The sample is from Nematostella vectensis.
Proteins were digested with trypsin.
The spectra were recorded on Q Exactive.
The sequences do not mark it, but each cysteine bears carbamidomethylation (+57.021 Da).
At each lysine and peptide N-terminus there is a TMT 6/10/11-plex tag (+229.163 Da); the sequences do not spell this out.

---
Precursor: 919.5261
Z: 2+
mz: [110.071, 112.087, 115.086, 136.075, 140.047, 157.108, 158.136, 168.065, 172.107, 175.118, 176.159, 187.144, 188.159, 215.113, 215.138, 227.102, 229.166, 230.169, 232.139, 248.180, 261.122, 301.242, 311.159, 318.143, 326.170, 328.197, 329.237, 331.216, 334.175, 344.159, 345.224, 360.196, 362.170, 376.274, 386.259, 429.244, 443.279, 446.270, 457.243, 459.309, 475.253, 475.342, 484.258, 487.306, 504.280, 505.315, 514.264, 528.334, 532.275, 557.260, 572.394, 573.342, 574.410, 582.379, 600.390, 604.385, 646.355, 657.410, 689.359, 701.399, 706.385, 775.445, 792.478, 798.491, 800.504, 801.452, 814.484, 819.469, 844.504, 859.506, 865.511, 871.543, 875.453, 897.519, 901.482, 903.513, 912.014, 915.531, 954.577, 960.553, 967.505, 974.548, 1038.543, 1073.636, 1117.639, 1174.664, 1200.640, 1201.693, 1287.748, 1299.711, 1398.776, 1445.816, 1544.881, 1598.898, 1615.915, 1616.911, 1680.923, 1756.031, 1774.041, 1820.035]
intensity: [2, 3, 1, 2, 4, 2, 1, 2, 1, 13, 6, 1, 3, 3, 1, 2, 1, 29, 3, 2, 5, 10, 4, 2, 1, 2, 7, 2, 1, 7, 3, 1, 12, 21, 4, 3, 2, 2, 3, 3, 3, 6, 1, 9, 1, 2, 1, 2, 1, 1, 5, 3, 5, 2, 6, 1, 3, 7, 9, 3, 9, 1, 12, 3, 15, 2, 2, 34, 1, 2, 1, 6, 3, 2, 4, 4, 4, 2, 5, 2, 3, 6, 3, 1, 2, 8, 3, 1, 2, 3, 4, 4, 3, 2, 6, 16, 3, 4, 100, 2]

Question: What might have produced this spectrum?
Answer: VGTIGYM(+15.99)APEVVK
Probability: 99%

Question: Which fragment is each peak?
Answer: 136.075 (imm. Y), 230.169 (tag ion), 301.242 (a1+), 326.170 (int. PEV), 329.237 (b1+), 334.175 (int. IGY), 376.274 (y1+), 386.259 (b2+), 459.309 (a3+), 475.342 (y2+), 487.306 (b3+), 572.394 (a4+), 574.410 (y3+), 582.379 (b4-H2O+), 600.390 (b4+), 657.410 (b5+), 800.504 (y5+), 871.543 (y6+), 903.513 (b7-CH4SO+), 954.577 (y7-CH4SO+), 967.505 (b7+), 974.548 (b8-CH4SO+), 1038.543 (b8+), 1117.639 (y8-CH4SO+), 1174.664 (y9-CH4SO+), 1200.640 (b10-CH4SO+), 1287.748 (y10-CH4SO+), 1299.711 (b11-CH4SO+), 1398.776 (b12-CH4SO+), 1445.816 (y12-CH4SO+)

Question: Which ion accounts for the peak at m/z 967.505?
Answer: m/z 967.505: b7+, the first 7 residues (VGTIGYM), charge 1+.

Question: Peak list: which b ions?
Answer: b1, b2, b3, b4, b5, b7 and b8.

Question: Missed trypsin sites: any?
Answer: Zero.